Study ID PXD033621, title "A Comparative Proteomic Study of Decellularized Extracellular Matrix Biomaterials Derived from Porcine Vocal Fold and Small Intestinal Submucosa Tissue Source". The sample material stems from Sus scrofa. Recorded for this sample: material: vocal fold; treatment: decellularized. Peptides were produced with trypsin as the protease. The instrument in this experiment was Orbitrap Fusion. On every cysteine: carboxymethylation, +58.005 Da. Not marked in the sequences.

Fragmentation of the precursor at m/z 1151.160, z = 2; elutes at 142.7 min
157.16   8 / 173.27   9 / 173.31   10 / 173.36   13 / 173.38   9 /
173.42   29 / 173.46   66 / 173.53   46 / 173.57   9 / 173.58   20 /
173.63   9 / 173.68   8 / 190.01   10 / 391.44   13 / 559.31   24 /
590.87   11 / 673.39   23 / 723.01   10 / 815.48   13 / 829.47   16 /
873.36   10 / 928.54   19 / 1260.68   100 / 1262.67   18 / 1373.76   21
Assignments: y5 559.31; y12 1260.68; y13 1373.76; b8 815.48; b9 928.54; internal PVSYLL 673.39
Candidate: VGVPVSYLLIPAASYVLPEVSK
Probability: 0.60
Precursor neutral mass: 2300.305 Da